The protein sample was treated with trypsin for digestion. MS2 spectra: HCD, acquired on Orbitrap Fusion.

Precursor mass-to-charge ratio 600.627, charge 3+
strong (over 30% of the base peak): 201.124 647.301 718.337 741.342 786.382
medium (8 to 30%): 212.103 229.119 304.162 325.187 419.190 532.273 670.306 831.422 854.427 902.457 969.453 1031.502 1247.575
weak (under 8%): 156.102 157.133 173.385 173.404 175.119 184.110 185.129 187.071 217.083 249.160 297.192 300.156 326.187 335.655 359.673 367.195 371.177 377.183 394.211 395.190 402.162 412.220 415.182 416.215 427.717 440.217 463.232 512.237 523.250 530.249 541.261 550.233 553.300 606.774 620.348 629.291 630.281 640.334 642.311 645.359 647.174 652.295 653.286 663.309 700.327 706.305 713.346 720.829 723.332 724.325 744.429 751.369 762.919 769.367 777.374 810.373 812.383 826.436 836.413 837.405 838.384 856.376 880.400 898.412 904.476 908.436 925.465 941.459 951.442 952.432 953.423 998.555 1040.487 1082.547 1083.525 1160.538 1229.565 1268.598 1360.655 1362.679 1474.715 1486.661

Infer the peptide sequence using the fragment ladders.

Precursor m/z = 600.627, charge = 3+, neutral mass = 1798.859 Da.

y ladder as read from the C-terminus, with water plus a proton (19.018) as the base:
y1 175.119: +156.101 = R
y2 304.162: +129.043 = E
y3 419.190: +115.028 = D
y4 532.273: +113.083 = L/I
y5 647.301: +115.028 = D
y6 718.337: +71.036 = A
y7 831.422: +113.085 = L/I
y8 902.457: +71.035 = A
y9 1031.502: +129.045 = E
y10 1160.538: +129.036 = E
y11 1247.575: +87.037 = S
y12 1360.655: +113.080 = L/I
y13 1474.715: +114.060 = N
How far from the last y ion to MH+? 325.15 = a gap that this step does not resolve

Start at 1.007 (a proton) and follow the b series from the N-terminus:
b2 229.119: +228.112 = a gap that fits D + L/I, or E + V, or M + P (order open)
b4 440.217: +211.098 = a gap that fits N + P (order open)
b5 553.300: +113.083 = L/I
b6 640.334: +87.034 = S
b7 769.367: +129.033 = E
b8 898.412: +129.045 = E
b9 969.453: +71.041 = A
b10 1082.547: +113.094 = L/I
b12 1268.598: +186.051 = a gap that fits A + D, or E + G (order open)

Across the two ladders, b 229.119 to the complement of y 1474.715: 97.04 = P

Sequence with mass gaps: {228.112}PNLSEEALADLDER. L stands for leucine or isoleucine, which have the same mass.

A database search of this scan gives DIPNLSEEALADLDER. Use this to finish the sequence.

228.112 = DI (calculated 228.111)
Its calculated mass is 1798.858 Da, and the precursor gives 1798.859.

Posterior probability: 0.99
Interpreted peaks: 157.133 internal-AL-CO, 175.119 y1, 184.110 internal-PN-CO, 185.129 internal-AL, 187.071 internal-AD, 201.124 a2, 212.103 internal-PN, 217.083 internal-SE, 229.119 b2, 300.156 internal-LAD, 304.162 y2, 325.187 internal-IPN, 359.673 y6^2, 402.162 y3-NH3, 412.220 a4, 415.182 internal-ADLD, 416.215 y7^2, 419.190 y3, 440.217 b4, 532.273 y4, 541.261 internal-PNLSE, 553.300 b5, 629.291 y5-H2O, 630.281 y5-NH3, 640.334 b6, 647.301 y5, 670.306 internal-PNLSEE, 700.327 y6-H2O, 718.337 y6, 751.369 b7-H2O, 769.367 b7, 777.374 y14-H2O^2, 786.382 y14^2, 831.422 y7, 880.400 b8-H2O, 898.412 b8, 902.457 y8, 941.459 a9, 951.442 b9-H2O, 952.432 b9-NH3, 969.453 b9, 1031.502 y9, 1082.547 b10, 1160.538 y10, 1229.565 y11-H2O, 1247.575 y11, 1268.598 b12, 1360.655 y12, 1474.715 y13